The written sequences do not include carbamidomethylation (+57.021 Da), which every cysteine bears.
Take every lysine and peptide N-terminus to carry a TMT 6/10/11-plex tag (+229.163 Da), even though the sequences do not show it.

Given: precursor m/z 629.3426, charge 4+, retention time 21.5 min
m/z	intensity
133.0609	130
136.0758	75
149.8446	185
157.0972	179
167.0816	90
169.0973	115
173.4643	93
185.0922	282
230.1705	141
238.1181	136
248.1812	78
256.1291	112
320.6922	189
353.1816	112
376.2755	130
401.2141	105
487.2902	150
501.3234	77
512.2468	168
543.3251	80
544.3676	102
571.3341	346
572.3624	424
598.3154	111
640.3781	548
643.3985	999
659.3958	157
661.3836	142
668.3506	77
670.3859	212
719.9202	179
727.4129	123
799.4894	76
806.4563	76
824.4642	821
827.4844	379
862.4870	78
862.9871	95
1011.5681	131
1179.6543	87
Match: LTGAAPSPSPAPGTAGQPSPAVTPR
How sure: 90%
Formula: C107[13C]4H181N30[15N]O35
Calculated monoisotopic mass: 2513.3441 Da
Mass error: -1.1 ppm
Backbone bonds with an ion: 10 of 24
Taxon: Chaetomium thermophilum
Precursor neutral mass: 2513.341 Da
Residues whose order the peaks leave open: L1-G3, P6-S7, P8-S9, P10-A11, P12-Q17, A21-R25
Identified fragments: int PS-CO = 157.0972; int PS-H2O = 167.0816; int AP = 169.0973; int PS = 185.0922; whole tag = 230.1705; int APS-H2O = 238.1181; int APS = 256.1291; y6^2+ = 320.6922; int APSP = 353.1816; b3 = 501.3234; int PGTAGQ = 512.2468; y5 = 543.3251; a4 = 544.3676; b4 = 572.3624; y6 = 640.3781; b5 = 643.3985; y14^2+ = 668.3506; y7 = 727.4129; a7 = 799.4894; y8-H2O = 806.4563; y8 = 824.4642; b7 = 827.4844; b9 = 1011.5681; b11 = 1179.6543

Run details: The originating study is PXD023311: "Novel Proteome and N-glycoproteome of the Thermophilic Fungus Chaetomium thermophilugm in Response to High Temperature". Origin (species): Thermochaetoides thermophila. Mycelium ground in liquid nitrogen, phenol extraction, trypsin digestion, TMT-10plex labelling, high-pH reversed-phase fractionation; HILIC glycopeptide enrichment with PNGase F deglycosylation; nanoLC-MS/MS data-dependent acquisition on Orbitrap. Recorded for this sample: strain: CGMCC 3.17990; material: mycelium; medium: CCM medium; time: 3 days growth; temperature: 30, 50 and 55 °C mixed in one TMT set; fraction: 1. Proteins were subjected to digestion with trypsin. Acquisition details: instrument Q Exactive Plus, fragmentation HCD.